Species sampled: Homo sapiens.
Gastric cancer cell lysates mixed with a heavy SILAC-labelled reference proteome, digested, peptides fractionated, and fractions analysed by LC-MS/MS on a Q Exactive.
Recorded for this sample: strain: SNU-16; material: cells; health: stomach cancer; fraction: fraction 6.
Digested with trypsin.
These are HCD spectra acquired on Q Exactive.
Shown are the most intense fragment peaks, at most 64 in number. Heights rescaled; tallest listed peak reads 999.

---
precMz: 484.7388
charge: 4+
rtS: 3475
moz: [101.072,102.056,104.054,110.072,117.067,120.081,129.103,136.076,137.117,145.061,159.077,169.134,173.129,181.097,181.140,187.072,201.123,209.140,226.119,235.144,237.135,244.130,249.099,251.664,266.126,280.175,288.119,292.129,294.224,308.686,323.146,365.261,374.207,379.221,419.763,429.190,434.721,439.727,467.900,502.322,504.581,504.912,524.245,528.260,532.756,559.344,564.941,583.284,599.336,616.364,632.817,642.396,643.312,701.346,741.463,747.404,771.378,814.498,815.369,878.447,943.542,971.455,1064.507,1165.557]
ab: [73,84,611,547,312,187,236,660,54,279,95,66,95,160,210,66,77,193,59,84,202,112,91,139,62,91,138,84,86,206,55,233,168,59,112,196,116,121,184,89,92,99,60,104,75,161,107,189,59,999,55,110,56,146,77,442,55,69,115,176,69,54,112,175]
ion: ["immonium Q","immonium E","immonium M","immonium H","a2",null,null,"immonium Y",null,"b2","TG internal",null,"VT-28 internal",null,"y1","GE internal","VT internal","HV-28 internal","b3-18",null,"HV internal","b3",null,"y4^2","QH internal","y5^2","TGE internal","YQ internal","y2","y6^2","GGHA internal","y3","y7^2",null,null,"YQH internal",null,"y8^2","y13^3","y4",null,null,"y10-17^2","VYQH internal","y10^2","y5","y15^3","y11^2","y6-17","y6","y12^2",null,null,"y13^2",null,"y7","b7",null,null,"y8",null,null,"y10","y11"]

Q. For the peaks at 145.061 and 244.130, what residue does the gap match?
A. Subtraction gives 99.069, which matches the residue mass of valine (V) (99.068).

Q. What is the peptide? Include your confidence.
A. SGVYQHVTGEMMGGHAIR(+6.02) [0.99]

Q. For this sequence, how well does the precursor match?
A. Calculated m/z 484.7369 implies an error of +3.8 ppm.

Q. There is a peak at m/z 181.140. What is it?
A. m/z 181.140 is identified as y1, representing the last residue (R), charge 1+.

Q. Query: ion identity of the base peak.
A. What appears at m/z 616.364 is y6, namely the last 6 residues (GGHAIR), charge 1+.

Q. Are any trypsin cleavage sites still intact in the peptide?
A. Zero missed sites.